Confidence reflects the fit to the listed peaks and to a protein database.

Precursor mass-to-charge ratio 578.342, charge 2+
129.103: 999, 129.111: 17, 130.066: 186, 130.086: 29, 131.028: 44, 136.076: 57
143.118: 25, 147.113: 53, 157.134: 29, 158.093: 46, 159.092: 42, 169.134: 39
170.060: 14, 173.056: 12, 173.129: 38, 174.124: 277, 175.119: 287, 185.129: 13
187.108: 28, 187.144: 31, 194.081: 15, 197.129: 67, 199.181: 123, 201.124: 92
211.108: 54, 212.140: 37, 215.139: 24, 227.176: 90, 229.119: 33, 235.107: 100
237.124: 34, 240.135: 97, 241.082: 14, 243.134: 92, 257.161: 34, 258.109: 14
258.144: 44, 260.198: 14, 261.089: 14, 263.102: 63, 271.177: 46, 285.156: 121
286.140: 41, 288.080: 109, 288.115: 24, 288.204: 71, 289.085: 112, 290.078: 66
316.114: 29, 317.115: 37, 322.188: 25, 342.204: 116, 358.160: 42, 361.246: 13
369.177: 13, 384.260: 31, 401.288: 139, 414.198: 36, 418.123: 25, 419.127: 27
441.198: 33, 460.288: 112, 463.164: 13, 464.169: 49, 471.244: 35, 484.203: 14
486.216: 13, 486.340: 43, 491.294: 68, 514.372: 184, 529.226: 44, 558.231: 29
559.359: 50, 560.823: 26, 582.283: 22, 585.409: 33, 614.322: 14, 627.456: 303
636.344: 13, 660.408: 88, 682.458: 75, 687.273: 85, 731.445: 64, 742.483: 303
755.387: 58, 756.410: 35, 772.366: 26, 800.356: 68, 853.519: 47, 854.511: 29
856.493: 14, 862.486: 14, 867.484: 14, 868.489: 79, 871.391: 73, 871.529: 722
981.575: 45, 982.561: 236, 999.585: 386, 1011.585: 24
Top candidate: [+57.0215]-VQEDIILLR
Assignment confidence: good
PTMs: carbamidomethylation on the N-terminus
Matched intensity: 59%
Backbone bonds with an ion: 8 of 8
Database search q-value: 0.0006
Protein: Lactase-like protein (LCTL, Q6UWM7)
Residues: 93-101
Species: Homo sapiens
Precursor neutral mass: 1154.669 Da
Assignments: [(129.103, "a1"), (158.093, "y1-NH3"), (175.119, "y1"), (199.181, "internal-II-CO"), (201.124, "internal-DI-CO"), (227.176, "internal-II"), (229.119, "internal-DI"), (257.161, "a2"), (258.109, "internal-QE"), (271.177, "y2-NH3"), (285.156, "b2"), (288.204, "y2"), (342.204, "internal-DII"), (358.160, "internal-EDI"), (384.260, "y3-NH3"), (401.288, "y3"), (414.198, "b3"), (471.244, "internal-EDII"), (486.216, "internal-QEDI"), (491.294, "y8-H2O^2"), (514.372, "y4"), (529.226, "b4"), (627.456, "y5"), (742.483, "y6"), (755.387, "b6"), (853.519, "y7-H2O"), (871.529, "y7"), (982.561, "y8-NH3"), (999.585, "y8")]

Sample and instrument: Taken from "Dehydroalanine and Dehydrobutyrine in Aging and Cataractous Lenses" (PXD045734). The material is from Homo sapiens. Lens regions homogenized and split into water-soluble, urea-soluble and urea-insoluble fractions; reduced, alkylated, trypsin-digested, STAGE-tip cleaned; nanoLC C18 90-min gradient, Q Exactive Plus, data-dependent HCD MS/MS. Recorded for this sample: material: lens fiber cells; extract: urea-insoluble fraction. The proteins had been digested by trypsin. MS/MS fragmentation: HCD.